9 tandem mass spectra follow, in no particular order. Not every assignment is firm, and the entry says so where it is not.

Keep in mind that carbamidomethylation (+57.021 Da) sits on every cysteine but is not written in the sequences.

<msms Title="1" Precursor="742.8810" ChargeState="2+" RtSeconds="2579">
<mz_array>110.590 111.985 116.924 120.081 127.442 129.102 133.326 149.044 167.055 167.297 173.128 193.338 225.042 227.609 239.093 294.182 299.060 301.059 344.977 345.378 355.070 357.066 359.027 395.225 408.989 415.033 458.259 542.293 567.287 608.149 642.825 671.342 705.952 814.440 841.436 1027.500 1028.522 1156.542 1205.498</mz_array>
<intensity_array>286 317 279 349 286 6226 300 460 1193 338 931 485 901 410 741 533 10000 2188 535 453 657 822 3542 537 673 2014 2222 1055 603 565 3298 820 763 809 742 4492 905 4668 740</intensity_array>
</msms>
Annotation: 294.18 is y2 +FK | 395.23 is y3 +T | 542.29 is y4 +F | 671.34 is y5 +E | 841.44 is y7 +AV | 1027.50 is y9 +GE | 1156.54 is y10 +E | 642.83 is y11++ +K | 458.26 is b4 | 814.44 is b8 | 129.10 is y1-H2O | 173.13 is a2 | 120.08 is F immonium
Possible peptides:
1. SLKEGEAVEFTFK - 0.99
Formula: C68H105N15O22
Matched intensity: 47%
Bonds covered: 8 of 12
Neutral mass: 1483.747 Da

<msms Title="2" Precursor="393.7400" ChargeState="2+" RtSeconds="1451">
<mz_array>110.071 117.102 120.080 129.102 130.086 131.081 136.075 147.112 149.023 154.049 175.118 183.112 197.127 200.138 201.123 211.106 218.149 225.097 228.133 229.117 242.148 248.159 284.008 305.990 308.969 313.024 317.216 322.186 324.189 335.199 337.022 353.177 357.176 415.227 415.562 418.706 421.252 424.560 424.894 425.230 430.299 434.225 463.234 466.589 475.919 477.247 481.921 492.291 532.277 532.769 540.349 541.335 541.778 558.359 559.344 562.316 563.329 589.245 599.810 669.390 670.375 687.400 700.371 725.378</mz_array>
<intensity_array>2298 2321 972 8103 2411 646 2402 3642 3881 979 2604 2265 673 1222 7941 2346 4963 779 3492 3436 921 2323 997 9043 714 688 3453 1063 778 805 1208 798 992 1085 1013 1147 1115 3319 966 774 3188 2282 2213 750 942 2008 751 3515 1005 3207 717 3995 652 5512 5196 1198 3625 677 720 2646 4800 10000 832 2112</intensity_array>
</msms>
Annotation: 147.11 is y1 +K | 218.15 is y2 +A | 317.22 is y3 +V | 430.30 is y4 +L | 558.36 is y5 +Q | 687.40 is y6 +Q(deam) | 229.12 is b2 +VQ(deam) | 357.18 is b3 +Q | 129.10 is y1-H2O | 130.09 is y1-NH3 | 200.14 is y2-H2O | 541.34 is y5-NH3 | 670.38 is y6-NH3 | 211.11 is b2-H2O | 201.12 is a2
Possible peptides:
1. VQ(deam)QLVAK - 0.55
2. VQQ(deam)LVAK - 0.45
Neutral mass: 785.465 Da

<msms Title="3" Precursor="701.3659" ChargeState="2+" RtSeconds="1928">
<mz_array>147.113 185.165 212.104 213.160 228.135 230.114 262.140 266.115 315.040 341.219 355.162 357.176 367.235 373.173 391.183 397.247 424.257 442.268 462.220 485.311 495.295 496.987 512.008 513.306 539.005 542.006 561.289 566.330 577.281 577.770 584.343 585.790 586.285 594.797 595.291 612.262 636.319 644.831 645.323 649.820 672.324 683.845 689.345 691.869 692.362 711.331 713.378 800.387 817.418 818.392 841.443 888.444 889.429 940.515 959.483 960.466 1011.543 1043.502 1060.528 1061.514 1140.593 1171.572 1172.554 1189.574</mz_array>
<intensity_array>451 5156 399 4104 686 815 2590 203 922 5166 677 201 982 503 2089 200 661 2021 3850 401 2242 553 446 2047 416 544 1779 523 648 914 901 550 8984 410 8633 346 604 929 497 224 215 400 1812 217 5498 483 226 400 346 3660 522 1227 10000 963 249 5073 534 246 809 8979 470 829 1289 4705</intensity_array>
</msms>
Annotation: 147.11 is y1 +K | 262.14 is y2 +D | 391.18 is y3 +E | 462.22 is y4 +A | 561.29 is y5 +V | 689.35 is y6 +Q | 818.39 is y7 +Q(deam) | 889.43 is y8 +A | 960.47 is y9 +A | 1061.51 is y10 +T | 1189.57 is y11 +Q | 595.29 is y11++ | 644.83 is y12++ +V | 213.16 is b2 +LV | 341.22 is b3 +Q | 442.27 is b4 +T | 513.31 is b5 +A | 584.34 is b6 +A | 713.38 is b7 +Q(deam) | 841.44 is b8 +Q | 940.52 is b9 +V | 1011.54 is b10 +A | 1140.59 is b11 +E | 373.17 is y3-H2O | 672.32 is y6-NH3 | 800.39 is y7-H2O | 1043.50 is y10-H2O | 1171.57 is y11-H2O | 1172.55 is y11-NH3 | 586.29 is y11-H2O++ | 424.26 is b4-H2O | 495.30 is b5-H2O | 566.33 is b6-H2O | 185.17 is a2 | 485.31 is a5 | 692.36 is precursor-H2O++ | 212.10 is internal QT-H2O | 228.14 is internal VQ | 230.11 is internal QT | 357.18 is internal Q(deam)QV
Possible peptides:
1. LVQTAAQ(deam)QVAEDK - 0.99
Formula: C59H100N16O23
Matched intensity: 89%
Bonds covered: 12 of 12
Neutral mass: 1400.717 Da

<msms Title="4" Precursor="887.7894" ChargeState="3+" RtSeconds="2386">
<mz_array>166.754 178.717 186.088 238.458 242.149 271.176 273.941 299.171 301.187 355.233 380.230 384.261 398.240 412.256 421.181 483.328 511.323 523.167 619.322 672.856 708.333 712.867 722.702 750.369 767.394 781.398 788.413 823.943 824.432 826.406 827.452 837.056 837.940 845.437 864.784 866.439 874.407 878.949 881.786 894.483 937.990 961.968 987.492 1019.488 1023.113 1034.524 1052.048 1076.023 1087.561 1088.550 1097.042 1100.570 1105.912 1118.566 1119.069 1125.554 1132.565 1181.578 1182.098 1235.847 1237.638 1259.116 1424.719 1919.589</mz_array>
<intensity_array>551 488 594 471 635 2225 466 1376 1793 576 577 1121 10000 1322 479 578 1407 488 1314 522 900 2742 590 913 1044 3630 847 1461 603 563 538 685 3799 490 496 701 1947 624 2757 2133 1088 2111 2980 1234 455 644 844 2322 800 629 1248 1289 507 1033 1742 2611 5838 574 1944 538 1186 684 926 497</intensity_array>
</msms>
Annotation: 301.19 is y3 +PGK | 398.24 is y4 +P | 874.41 is y9 | 987.49 is y10 +L | 1100.57 is y11 +I | 1237.64 is y12 +H | 619.32 is y12++ | 961.97 is y17++ | 1019.49 is y18++ +D | 1076.02 is y19++ +I | 1125.55 is y20++ +V | 1182.10 is y21++ +L | 186.09 is b3 +AGG | 299.17 is b4 +L | 412.26 is b5 +L | 511.32 is b6 +V | 1424.72 is b13 | 712.87 is b13++ | 781.40 is b14++ +H | 837.94 is b15++ +I | 894.48 is b16++ +L | 937.99 is b17++ +S | 1097.04 is b20++ +TGC | 1132.57 is b21++ +A | 380.23 is y4-H2O | 271.18 is a4 | 384.26 is a5 | 483.33 is a6 | 881.79 is precursor-H2O+++
Possible peptides:
1. AGGLLVIDHRNYDHILSTGCAPPGK - 0.99
Formula: C116H185N35O35S
Matched intensity: 73%
Bonds covered: 14 of 24
Neutral mass: 2660.346 Da

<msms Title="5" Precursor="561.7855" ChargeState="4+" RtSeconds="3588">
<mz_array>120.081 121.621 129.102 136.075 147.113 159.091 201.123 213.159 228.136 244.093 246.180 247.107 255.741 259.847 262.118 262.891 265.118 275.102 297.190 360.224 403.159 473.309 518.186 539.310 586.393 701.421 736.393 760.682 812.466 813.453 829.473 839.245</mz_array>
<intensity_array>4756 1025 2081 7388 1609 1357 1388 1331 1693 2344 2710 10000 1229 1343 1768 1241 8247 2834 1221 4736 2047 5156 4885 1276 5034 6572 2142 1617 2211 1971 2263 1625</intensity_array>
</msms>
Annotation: 147.11 is y1 +K | 246.18 is y2 +V | 360.22 is y3 +N | 473.31 is y4 +L | 586.39 is y5 +L | 701.42 is y6 +D | 829.47 is y7 +Q | 129.10 is y1-H2O | 228.14 is internal LN | 244.09 is internal QD | 136.08 is Y immonium | 159.09 is W immonium
Possible peptides:
1. (carb)-WEMARHLREYQDLLNVK - 0.90
Formula: C99H154N30O28S
Matched intensity: 44%
Bonds covered: 7 of 16
Neutral mass: 2243.113 Da

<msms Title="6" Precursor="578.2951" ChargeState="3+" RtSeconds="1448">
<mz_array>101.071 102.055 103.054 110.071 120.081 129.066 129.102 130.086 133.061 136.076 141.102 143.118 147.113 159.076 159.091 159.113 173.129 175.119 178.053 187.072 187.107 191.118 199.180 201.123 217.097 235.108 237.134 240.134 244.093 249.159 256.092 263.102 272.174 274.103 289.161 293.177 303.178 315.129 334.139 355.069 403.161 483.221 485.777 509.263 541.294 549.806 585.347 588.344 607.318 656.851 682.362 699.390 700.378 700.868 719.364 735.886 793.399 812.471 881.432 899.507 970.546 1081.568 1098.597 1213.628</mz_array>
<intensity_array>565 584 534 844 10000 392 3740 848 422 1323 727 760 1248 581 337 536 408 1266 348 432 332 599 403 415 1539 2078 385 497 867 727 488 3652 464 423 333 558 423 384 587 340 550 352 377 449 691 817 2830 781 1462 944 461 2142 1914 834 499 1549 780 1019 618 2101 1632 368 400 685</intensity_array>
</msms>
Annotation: 175.12 is y1 +R | 303.18 is y2 +Q | 585.35 is y5 +PGK | 293.18 is y5++ | 699.39 is y6 +N | 812.47 is y7 +I | 899.51 is y8 +S | 970.55 is y9 +A | 485.78 is y9++ | 1098.60 is y10 +Q | 549.81 is y10++ | 1213.63 is y11 +D | 607.32 is y11++ | 656.85 is y12++ +V | 735.89 is y14++ +AS | 793.40 is y15++ +D | 263.10 is b2 +FD | 334.14 is b3 +A | 682.36 is y6-NH3 | 1081.57 is y10-NH3 | 541.29 is y10-NH3++ | 403.16 is b4-H2O | 235.11 is a2 | 159.08 is internal AS | 159.11 is internal SV-CO | 173.13 is internal SI-CO | 187.07 is internal DA | 187.11 is internal SV | 201.12 is internal SI | 244.09 is internal DQ | 256.09 is internal DAS-H2O | 274.10 is internal DAS | 315.13 is internal DQA | 101.07 is Q immonium | 120.08 is F immonium
Possible peptides:
1. FDASVDQASINPGKQR - 0.99
Formula: C73H117N23O26
Matched intensity: 65%
Bonds covered: 13 of 15
Neutral mass: 1731.863 Da

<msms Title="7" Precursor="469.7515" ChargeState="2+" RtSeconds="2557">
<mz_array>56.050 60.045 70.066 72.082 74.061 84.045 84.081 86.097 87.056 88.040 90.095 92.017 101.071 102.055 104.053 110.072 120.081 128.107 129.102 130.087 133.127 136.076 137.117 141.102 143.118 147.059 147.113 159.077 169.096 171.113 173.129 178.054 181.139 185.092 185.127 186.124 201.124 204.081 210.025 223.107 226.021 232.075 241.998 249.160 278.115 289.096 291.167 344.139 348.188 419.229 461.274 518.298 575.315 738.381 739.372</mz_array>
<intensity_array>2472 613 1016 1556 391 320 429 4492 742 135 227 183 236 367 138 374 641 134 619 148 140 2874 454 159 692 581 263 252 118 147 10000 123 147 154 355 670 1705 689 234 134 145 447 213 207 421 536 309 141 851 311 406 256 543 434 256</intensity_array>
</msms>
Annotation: 147.11 is y1 +K | 291.17 is y3 +GS | 348.19 is y4 +G | 461.27 is y5 +L | 575.32 is y6 +N | 738.38 is y7 +Y | 201.12 is b2 +SL | 129.10 is y1-H2O | 130.09 is y1-NH3 | 60.05 is a1 | 173.13 is a2 | 143.12 is internal LG-CO | 171.11 is internal LG | 278.12 is internal YN | 84.08 is K-NH3 immonium | 86.10 is L/I immonium | 87.06 is N immonium | 136.08 is Y immonium
Possible peptides:
1. SLYNLGGSK - 0.90
Formula: C41H67N11O14
Matched intensity: 63%
Bonds covered: 6 of 8
Neutral mass: 937.488 Da

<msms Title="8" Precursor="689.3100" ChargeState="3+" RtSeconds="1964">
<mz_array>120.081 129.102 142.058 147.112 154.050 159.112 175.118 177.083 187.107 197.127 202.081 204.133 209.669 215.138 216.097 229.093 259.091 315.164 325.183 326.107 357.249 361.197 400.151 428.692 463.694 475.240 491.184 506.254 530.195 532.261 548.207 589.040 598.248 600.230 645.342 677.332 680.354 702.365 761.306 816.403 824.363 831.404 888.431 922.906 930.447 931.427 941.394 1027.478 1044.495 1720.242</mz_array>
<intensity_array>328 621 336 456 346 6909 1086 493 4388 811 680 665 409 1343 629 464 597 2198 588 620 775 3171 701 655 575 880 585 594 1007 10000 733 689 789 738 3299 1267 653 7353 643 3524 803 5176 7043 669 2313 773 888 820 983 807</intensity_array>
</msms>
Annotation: 175.12 is y1 +R | 361.20 is y2 +W | 475.24 is y3 +N | 532.26 is y4 +G | 645.34 is y5 +L | 702.37 is y6 +G | 816.40 is y7 +N | 930.45 is y8 +N | 1044.50 is y9 +N | 187.11 is b2 +SV | 315.16 is b3 +Q | 159.11 is a2 | 216.10 is internal QS | 229.09 is internal NN
Possible peptides:
1. SVQSSN(deam)STTENNNGLGNWR - 0.90
Formula: C82H128N28O35
Matched intensity: 57%
Bonds covered: 11 of 18
Neutral mass: 2064.908 Da

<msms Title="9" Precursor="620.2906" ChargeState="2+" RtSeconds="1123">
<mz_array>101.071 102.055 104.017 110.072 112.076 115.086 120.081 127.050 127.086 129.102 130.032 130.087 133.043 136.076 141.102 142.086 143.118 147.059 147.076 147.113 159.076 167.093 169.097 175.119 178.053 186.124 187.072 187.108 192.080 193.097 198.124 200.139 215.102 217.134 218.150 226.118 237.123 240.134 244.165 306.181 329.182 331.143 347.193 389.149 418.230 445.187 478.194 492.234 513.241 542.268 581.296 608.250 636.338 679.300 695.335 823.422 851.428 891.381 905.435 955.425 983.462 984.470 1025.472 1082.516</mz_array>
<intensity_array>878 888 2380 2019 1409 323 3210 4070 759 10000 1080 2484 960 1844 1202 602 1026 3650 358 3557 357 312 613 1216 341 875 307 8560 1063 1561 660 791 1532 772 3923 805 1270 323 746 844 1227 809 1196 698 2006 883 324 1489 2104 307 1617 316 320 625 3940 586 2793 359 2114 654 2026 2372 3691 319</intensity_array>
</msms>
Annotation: 147.11 is y1 +K | 218.15 is y2 +A | 347.19 is y3 +E | 418.23 is y4 +A | 581.30 is y5 +Y | 695.34 is y6 +N | 983.46 is y8 +CK | 492.23 is y8++ | 129.10 is y1-H2O | 130.09 is y1-NH3 | 200.14 is y2-H2O | 329.18 is y3-H2O | 389.15 is a3 | 478.19 is internal NYAE | 102.06 is E immonium | 133.04 is C(cam) immonium | 136.08 is Y immonium | 984.47 is y8 iso1
Possible peptides:
1. (ac)-DVCKNYAEAK - 0.98
Formula: C52H82N14O19S
Matched intensity: 40%
Bonds covered: 7 of 9
Neutral mass: 1238.567 Da

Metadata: The specimen is from Homo sapiens. The peptides come from proteins digested with trypsin. Precursors were fragmented using HCD.